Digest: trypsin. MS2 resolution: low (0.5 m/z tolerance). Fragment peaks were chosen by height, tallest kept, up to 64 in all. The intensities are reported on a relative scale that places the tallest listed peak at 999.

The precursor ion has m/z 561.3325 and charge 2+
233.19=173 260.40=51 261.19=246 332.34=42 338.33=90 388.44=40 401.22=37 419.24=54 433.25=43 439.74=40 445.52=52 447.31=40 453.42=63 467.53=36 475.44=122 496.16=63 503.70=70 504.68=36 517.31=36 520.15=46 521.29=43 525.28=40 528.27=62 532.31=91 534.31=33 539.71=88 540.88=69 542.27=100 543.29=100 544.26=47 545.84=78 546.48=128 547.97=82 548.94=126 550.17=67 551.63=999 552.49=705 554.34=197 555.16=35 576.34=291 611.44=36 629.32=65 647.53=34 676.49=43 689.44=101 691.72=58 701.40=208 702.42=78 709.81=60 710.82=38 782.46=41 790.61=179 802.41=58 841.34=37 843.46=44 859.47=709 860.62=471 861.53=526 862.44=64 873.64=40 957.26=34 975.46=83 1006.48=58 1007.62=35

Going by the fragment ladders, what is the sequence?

Given a precursor m/z of 561.3325 and a charge of 2+, the neutral mass equals 1120.650 Da.

y-ion series, C-terminus onward, starting at 19.018 (water plus a proton):
y2 260.40: +241.38 = a gap, perhaps K/Q + L/I
y3 388.44: +128.04 = K/Q
y4 475.44: +87.00 = S
y5 576.34: +100.90 = T
y6 689.44: +113.10 = L/I
y7 790.61: +101.17 = T
y8 861.53: +70.92 = A
Step from the final y ion to the whole peptide (MH+): 260.13 = a gap, perhaps E + M, or F + L/I, or L/I + M(+15.99), or P + Y

b series read N-terminus first; origin at a proton (1.007):
b2 261.19: +260.18 = a gap, perhaps E + M, or F + L/I, or L/I + M(+15.99), or P + Y
b3 332.34: +71.15 = A
b4 433.25: +100.91 = T
b5 546.48: +113.23 = L/I
b6 647.53: +101.05 = T
b 975.46: +327.93 = residues left unassigned
Last b ion to MH+ minus water: 128.19 = K/Q

Joining the ladders at b 975.46 and y 260.40: 113.20 = L/I

The steps fix {260.18}ATLTS(K/Q)L(K/Q), where a mass stands for residues that they leave open. L stands for leucine or isoleucine, which have the same mass.

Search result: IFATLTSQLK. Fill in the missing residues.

260.18: IF, 260.152 by calculation
The whole peptide comes to 1120.649 Da, against 1120.650 measured.

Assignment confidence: firm
Annotation:
m/z 861.53: y8+
m/z 576.34: y5+
m/z 261.19: b2+
m/z 790.61: y7+
m/z 233.19: a2+
m/z 546.48: b5+
m/z 475.44: y4+
m/z 689.44: y6+
m/z 975.46: b9+
m/z 629.32: b6-H2O+
m/z 528.27: b5-H2O+
m/z 260.40: y2+
m/z 843.46: y8-H2O+
m/z 433.25: b4+
m/z 332.34: b3+
m/z 388.44: y3+
m/z 647.53: b6+